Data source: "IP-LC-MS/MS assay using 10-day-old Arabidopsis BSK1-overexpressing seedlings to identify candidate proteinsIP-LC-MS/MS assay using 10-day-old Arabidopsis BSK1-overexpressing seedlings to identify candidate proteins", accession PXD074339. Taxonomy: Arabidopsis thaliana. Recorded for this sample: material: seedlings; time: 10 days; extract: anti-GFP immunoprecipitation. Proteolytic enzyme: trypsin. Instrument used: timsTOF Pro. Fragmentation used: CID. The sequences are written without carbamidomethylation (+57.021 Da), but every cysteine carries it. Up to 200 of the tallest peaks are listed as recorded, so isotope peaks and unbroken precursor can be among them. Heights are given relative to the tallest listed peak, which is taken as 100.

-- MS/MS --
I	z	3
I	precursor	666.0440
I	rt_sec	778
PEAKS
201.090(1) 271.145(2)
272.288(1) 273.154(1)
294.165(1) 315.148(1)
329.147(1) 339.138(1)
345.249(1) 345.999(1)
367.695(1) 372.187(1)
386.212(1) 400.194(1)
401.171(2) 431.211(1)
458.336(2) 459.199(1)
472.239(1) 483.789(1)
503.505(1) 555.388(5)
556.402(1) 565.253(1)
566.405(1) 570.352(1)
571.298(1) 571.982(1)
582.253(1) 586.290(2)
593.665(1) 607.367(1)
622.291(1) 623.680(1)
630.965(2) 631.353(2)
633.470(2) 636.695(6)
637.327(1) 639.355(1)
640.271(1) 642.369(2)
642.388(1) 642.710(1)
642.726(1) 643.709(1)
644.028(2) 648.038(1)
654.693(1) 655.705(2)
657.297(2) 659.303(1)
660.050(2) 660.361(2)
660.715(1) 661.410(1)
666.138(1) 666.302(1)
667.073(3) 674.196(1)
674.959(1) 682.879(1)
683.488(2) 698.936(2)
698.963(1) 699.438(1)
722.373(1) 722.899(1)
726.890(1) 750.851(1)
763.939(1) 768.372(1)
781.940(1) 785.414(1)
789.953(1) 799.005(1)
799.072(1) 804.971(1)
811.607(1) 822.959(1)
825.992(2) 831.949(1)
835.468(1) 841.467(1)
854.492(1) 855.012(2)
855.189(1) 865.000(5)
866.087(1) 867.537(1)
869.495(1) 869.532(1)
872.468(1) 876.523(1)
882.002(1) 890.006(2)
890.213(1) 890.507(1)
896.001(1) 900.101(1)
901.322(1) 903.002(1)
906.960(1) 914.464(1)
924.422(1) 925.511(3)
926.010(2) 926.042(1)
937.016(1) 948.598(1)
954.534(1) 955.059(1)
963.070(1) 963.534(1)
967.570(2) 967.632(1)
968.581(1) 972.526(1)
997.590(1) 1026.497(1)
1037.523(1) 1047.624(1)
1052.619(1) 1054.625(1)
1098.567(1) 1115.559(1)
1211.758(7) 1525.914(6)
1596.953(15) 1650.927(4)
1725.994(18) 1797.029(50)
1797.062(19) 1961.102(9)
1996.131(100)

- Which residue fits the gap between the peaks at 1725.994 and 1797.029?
  Peak-to-peak difference 71.035; matches alanine (A), residue mass 71.037.

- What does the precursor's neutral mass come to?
  1995.110 Da, the result of (m/z minus 1.00728) times 3.

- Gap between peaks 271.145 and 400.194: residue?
  Observed 129.049, residue mass 129.043, matched to glutamate (E).

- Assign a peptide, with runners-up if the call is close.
  AQAEAEGKPSESKKPIVVK
Probability correct: 99%

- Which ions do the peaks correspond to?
  y3 (345.249), y4 (458.336), y5 (555.388), y6 (683.488), y11 (1211.758), y13²⁺ (698.936), y14 (1525.914), y15 (1596.953), y16 (1725.994), y17 (1797.029), y18³⁺ (642.369), b3 (271.145), b4 (400.194), b7 (657.297), b18²⁺ (925.511), y12-H2O²⁺ (661.410), y16-H2O²⁺ (854.492), y17-H2O²⁺ (890.006), y18-NH3²⁺ (954.534), b6-H2O (582.253), b7-NH3 (640.271), b8-NH3 (768.372), prec-H2O³⁺ (660.050), prec-NH3³⁺ (660.361), prec (1996.131), internal-QAE (329.147), internal-AEAE (401.171), y13²⁺ isotope (699.438), y17-H2O²⁺ isotope (890.507), b18²⁺ isotope (926.010)